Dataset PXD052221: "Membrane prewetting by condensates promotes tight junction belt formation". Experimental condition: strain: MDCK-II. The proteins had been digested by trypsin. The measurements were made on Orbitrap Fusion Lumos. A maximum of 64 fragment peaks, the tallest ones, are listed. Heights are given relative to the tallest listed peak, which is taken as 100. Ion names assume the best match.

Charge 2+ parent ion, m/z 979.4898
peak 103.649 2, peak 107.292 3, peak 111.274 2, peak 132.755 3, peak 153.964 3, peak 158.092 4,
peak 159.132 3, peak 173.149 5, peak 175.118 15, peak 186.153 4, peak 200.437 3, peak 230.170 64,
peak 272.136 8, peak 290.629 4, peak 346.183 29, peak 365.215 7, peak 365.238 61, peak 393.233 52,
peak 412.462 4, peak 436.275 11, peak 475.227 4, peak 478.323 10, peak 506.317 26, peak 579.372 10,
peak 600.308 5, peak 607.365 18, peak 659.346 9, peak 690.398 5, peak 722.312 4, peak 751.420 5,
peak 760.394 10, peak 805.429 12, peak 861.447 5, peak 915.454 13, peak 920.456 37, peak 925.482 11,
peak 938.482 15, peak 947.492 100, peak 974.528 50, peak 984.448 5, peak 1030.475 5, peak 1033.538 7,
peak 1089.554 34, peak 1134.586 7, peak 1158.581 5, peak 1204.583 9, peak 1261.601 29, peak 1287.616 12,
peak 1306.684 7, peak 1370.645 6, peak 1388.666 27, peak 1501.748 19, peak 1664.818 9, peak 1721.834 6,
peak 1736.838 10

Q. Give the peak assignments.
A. 158.092: y1-NH3, 175.118: y1, 230.170: cleaved tag, 272.136: y2-NH3, 346.183: y3, 365.238: a1, 393.233: b1, 475.227: y4, 478.323: a2, 506.317: b2, 579.372: a3, 607.365: b3, 659.346: y6, 690.398: b4-CH4SO, 760.394: y7, 805.429: b5-CH4SO, 861.447: y8, 920.456: b6-CH4SO, 947.492: precursor-CH4SO^2, 974.528: y9, 984.448: b6, 1033.538: b7-CH4SO, 1089.554: y10, 1134.586: b8-CH4SO, 1204.583: y11, 1287.616: y12-CH4SO, 1388.666: y13-CH4SO, 1501.748: y14-CH4SO

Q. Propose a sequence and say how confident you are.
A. [TMT6plex]-YLTM[Oxidation]DDLTTALEGNR [almost certain]